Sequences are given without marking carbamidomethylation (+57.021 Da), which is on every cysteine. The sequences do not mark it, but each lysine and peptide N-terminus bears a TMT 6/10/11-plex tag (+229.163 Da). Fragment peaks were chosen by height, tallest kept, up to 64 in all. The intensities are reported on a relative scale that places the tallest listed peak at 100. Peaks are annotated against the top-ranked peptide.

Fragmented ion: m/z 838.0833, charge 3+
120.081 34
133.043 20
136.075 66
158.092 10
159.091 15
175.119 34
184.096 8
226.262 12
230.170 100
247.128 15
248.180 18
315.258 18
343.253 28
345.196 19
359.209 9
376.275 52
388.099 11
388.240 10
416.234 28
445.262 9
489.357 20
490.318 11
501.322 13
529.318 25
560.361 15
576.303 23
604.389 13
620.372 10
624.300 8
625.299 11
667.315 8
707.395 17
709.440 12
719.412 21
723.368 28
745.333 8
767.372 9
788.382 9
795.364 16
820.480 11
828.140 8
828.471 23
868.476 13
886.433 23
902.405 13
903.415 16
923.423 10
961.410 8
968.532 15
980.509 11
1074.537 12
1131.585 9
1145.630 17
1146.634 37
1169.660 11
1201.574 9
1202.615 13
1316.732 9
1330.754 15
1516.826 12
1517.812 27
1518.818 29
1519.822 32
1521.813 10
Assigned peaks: 376.275 is y1 | 489.357 is y2 | 604.389 is y3 | 719.412 is y4 | 445.262 is b2 | 576.303 is b3 | 723.368 is b4 | 886.433 is b5 | 1201.574 is b8 | 1131.585 is y8-17 | 120.081 is immonium F | 136.075 is immonium Y | 230.170 is whole tag
Match: SQMFYLSDYDNSLDDLK
Confidence in the match: very high
Modifications: only the fixed ones; Intensity explained: 34%; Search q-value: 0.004; Protein: Intermembrane lipid transfer protein VPS13A (VPS13A, Q96RL7); Residues: 220-236; Measured neutral mass: 2511.228 Da; Stretches of unproven order: S1-Q2, L6-D8, Y9-L13

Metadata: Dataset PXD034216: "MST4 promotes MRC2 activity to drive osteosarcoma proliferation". Source organism: Homo sapiens. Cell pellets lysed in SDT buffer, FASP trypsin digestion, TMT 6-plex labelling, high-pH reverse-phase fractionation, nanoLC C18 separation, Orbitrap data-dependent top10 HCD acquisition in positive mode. Conditions of this sample: strain: SaOS-2; material: osteosarcoma cells; tmt mix: MST4 overexpression and empty vector control, three replicates each. Digestion: trypsin. Acquired on Orbitrap Fusion with HCD.